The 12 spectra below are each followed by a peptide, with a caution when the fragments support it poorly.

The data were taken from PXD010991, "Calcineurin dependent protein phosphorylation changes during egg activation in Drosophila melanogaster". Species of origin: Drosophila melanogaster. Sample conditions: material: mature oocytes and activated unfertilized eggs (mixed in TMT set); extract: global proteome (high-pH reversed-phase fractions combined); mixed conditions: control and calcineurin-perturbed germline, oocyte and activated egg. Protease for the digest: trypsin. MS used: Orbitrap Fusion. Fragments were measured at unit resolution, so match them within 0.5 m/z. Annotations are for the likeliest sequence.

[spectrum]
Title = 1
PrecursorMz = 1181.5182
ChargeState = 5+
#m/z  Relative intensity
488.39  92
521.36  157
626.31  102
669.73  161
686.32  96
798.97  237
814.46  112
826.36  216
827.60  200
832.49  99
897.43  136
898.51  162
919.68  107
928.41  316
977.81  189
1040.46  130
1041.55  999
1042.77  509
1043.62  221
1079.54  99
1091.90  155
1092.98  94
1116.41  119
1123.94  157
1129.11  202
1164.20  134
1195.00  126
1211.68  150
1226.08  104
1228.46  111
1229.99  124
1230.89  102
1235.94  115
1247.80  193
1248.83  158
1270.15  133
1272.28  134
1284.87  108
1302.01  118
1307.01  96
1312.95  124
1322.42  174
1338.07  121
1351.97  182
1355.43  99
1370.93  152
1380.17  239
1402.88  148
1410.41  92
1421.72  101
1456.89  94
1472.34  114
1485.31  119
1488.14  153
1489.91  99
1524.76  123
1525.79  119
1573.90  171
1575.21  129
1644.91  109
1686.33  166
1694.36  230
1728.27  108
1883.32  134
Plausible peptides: no peptide assigned
Measured neutral mass: 5902.555 Da

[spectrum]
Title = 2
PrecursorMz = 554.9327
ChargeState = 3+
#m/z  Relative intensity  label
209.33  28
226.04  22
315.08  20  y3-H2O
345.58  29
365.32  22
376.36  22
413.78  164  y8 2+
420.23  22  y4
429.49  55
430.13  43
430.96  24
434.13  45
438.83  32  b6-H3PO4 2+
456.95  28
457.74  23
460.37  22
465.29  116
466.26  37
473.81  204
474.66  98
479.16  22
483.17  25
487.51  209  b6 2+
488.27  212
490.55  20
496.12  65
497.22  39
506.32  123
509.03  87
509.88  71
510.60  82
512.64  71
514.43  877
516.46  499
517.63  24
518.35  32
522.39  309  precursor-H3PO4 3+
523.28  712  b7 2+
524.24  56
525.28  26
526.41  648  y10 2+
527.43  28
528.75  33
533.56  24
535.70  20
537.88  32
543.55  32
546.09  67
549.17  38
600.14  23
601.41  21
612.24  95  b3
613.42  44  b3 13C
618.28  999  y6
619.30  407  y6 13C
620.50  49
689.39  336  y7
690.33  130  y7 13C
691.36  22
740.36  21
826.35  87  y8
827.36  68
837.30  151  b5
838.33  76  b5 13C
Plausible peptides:
- [TMT6plex]-NST[Phospho]PQHAPTSSAR (0.55)
- [TMT6plex]-NS[Phospho]TPQHAPTSSAR (0.20)
Positional isomers that this scan does not fully resolve.
Measured neutral mass: 1661.776 Da

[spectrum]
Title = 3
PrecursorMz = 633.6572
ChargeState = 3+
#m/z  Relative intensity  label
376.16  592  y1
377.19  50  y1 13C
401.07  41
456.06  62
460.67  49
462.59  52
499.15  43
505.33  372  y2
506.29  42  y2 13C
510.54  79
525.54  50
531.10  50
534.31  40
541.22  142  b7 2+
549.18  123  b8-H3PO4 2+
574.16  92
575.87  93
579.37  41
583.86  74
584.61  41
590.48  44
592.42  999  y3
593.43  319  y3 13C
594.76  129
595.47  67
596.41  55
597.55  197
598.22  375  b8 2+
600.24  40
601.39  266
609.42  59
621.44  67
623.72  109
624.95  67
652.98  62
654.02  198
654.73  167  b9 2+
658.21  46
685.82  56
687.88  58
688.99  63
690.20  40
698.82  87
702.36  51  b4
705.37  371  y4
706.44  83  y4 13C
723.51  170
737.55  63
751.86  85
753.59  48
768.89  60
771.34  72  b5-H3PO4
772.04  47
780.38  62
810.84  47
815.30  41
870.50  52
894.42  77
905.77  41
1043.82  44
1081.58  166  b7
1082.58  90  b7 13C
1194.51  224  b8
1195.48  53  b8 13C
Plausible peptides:
- [TMT6plex]-NQETS[Phospho]PDILSEK[TMT6plex] (0.95)
Calculated monoisotopic mass: 1897.9440 Da | Protein match: Coilin (coil, A1Z7A8) | Measured neutral mass: 1897.950 Da

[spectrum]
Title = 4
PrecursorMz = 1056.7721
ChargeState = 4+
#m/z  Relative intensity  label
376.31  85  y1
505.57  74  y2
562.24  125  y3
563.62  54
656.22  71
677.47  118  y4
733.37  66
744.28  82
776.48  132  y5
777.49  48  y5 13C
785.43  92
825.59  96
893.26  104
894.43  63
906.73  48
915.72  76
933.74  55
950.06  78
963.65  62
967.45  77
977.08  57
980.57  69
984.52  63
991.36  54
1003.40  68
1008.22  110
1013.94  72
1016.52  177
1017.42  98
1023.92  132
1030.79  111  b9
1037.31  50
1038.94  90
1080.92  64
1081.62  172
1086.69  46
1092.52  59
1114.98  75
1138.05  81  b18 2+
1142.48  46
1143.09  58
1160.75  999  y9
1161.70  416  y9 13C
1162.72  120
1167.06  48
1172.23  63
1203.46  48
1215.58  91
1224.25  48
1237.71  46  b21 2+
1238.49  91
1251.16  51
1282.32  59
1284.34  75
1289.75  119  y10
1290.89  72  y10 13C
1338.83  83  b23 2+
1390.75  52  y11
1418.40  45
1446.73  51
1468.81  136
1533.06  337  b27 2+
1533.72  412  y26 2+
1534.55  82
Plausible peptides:
- [TMT6plex]-ASITENGGAEEESVAK[TMT6plex]ENGAADSSATEPTDAVDGEK[TMT6plex] (0.90)
Calculated monoisotopic mass: 4223.0446 Da | Protein match: Anon1A4 (Df31, O16043) | Measured neutral mass: 4223.059 Da

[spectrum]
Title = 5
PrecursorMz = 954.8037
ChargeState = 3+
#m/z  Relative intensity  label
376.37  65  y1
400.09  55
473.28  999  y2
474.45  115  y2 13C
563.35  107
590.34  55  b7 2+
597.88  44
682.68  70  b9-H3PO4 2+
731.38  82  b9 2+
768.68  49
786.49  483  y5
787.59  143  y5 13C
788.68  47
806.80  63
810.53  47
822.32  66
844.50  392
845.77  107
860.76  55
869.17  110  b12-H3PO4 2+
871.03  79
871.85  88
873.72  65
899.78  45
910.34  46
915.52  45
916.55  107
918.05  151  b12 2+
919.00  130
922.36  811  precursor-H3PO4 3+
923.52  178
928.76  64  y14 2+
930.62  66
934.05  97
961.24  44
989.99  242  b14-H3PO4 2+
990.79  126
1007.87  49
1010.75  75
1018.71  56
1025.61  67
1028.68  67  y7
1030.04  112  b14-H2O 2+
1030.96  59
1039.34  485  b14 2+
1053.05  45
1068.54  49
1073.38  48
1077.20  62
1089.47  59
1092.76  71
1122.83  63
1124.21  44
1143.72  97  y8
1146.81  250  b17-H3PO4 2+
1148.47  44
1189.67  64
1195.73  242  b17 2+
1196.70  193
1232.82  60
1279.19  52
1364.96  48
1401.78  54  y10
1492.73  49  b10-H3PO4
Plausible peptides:
- [TMT6plex]-SK[TMT6plex]YGLGDS[Phospho]DEEDELPTDPK[TMT6plex] (0.98)
Calculated monoisotopic mass: 2861.3828 Da | Protein match: Nuclear pore complex protein Nup98-Nup96 (Nup98-96, Q9VCH5) | Measured neutral mass: 2861.389 Da

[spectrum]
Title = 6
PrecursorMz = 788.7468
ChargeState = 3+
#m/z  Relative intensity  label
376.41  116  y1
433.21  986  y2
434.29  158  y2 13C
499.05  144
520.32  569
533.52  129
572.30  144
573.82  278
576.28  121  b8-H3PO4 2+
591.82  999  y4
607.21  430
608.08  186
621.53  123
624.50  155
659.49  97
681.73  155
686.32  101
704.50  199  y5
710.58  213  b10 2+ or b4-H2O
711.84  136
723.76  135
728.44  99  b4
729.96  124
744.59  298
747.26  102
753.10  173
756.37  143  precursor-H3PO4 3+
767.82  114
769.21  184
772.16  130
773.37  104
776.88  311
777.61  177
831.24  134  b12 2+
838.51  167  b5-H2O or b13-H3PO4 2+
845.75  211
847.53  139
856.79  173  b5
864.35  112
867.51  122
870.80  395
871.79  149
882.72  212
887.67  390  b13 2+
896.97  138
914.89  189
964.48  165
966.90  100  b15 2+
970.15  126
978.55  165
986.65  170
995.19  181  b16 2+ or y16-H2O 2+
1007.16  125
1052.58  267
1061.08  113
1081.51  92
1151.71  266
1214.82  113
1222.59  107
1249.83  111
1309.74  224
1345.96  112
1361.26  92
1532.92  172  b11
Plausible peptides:
- [TMT6plex]-QQNQQS[Phospho]PQNGLQLGTGK[TMT6plex] (0.70)
Measured neutral mass: 2363.219 Da

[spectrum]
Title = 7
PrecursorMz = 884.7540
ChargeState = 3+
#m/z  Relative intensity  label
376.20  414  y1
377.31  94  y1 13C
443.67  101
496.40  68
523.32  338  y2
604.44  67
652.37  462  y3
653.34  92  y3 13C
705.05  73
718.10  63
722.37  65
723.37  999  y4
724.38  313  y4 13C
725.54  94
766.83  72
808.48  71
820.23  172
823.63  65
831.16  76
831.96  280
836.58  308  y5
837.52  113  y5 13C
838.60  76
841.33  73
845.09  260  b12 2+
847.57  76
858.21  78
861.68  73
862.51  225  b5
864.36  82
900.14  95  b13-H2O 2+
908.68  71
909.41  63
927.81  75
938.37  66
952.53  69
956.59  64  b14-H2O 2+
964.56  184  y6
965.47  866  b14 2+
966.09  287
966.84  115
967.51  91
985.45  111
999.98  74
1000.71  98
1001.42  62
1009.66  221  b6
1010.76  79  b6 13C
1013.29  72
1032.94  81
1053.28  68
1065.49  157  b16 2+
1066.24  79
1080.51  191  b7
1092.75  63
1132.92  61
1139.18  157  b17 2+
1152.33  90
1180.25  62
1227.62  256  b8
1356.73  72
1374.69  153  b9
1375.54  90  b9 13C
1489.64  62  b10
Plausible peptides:
- [TMT6plex]-AT[Phospho]S[Phospho]NVFAM[Oxidation]FDQAQIAEFK[TMT6plex] (0.90)
Calculated monoisotopic mass: 2651.2150 Da | Protein match: Myosin regulatory light chain sqh (sqh, P40423) | Measured neutral mass: 2651.240 Da

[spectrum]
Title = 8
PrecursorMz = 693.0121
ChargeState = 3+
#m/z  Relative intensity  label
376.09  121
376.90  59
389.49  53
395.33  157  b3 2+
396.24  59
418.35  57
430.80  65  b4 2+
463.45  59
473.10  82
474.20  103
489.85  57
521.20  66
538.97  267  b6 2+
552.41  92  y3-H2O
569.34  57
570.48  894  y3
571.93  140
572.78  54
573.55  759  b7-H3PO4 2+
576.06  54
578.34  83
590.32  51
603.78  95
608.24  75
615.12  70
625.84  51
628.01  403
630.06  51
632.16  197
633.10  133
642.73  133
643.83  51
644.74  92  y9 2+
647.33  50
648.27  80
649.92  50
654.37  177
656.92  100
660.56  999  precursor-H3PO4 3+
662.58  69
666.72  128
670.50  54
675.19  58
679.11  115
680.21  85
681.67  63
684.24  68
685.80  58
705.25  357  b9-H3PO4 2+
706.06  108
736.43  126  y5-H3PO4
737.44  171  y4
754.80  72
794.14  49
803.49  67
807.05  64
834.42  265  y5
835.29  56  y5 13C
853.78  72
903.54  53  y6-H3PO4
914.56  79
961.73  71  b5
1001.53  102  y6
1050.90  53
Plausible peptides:
- [TMT6plex]-K[TMT6plex]SDATDS[Phospho]PS[Phospho]PPK[TMT6plex] (0.90)
Calculated monoisotopic mass: 2076.0150 Da | Protein match: DNA ligase 1 (DNAlig1, Q9W1H4) | Measured neutral mass: 2076.014 Da

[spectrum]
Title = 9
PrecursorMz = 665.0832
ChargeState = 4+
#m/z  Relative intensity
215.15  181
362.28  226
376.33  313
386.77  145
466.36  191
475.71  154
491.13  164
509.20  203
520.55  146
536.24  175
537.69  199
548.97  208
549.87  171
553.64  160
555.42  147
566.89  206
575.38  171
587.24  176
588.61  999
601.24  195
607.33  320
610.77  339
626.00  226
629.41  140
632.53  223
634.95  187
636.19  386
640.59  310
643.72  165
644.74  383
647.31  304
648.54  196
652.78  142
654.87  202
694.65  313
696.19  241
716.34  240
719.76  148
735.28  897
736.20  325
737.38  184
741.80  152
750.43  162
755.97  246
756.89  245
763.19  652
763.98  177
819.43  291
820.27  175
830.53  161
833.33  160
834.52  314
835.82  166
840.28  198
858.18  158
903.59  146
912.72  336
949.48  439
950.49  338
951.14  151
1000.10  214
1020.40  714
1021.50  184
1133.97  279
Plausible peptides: not identified
Measured neutral mass: 2656.304 Da

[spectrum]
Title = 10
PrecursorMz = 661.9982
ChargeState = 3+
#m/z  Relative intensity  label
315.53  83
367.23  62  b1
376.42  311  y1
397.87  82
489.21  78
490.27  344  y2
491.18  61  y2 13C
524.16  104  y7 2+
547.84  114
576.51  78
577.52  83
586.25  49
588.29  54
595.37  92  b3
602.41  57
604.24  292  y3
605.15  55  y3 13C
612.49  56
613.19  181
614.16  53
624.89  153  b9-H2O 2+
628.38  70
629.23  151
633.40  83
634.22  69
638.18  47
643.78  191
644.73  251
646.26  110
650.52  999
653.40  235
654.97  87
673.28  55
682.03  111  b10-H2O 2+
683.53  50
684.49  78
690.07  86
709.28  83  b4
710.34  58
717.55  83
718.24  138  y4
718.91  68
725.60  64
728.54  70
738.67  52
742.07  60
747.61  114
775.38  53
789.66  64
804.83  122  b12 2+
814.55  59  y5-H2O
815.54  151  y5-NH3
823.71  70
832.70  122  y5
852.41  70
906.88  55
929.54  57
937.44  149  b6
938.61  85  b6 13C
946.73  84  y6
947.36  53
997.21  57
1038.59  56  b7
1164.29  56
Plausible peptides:
- [TMT6plex]-HNNNNNTNNNNNK[TMT6plex] (0.99)
Calculated monoisotopic mass: 1982.9673 Da | Measured neutral mass: 1982.973 Da

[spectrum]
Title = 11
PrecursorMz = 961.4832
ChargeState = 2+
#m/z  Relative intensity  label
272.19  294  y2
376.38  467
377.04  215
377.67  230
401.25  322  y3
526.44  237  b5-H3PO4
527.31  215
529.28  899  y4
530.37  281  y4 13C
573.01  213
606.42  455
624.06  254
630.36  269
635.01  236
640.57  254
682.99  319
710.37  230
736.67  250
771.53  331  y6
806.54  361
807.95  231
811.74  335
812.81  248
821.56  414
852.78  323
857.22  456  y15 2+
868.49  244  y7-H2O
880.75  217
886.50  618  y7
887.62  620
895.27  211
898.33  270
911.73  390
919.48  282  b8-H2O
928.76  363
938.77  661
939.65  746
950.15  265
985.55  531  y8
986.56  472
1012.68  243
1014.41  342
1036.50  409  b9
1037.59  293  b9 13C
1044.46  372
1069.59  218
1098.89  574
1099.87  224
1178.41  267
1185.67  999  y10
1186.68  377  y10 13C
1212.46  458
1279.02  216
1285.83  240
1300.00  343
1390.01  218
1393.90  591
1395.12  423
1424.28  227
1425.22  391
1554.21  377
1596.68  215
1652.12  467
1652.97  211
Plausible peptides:
- [Acetyl]-S[Phospho]LSTLLSLVDELQEPR (0.45)
- [Acetyl]-SLS[Phospho]TLLSLVDELQEPR (0.40)
- [Acetyl]-SLST[Phospho]LLSLVDELQEPR (0.10)
Positional isomers that this scan does not fully resolve.
Protein match: Heat shock protein 26 (Hsp26, P02517) | Measured neutral mass: 1920.952 Da

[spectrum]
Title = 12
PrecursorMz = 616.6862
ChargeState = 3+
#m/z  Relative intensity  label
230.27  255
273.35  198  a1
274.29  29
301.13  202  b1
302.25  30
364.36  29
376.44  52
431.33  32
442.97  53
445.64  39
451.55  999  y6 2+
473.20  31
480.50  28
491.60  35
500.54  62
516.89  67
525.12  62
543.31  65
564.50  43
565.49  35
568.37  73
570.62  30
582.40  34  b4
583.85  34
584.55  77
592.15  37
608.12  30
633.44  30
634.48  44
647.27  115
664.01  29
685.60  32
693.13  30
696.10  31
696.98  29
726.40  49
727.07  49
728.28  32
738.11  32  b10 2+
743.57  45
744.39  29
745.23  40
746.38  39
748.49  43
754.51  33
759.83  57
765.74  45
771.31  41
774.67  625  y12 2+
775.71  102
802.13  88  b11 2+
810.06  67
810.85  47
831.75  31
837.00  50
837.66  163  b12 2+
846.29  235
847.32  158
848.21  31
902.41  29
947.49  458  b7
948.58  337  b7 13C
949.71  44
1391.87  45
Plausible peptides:
- [TMT6plex]-APPSYSDLGK[TMT6plex]QAR (0.75)
Measured neutral mass: 1847.037 Da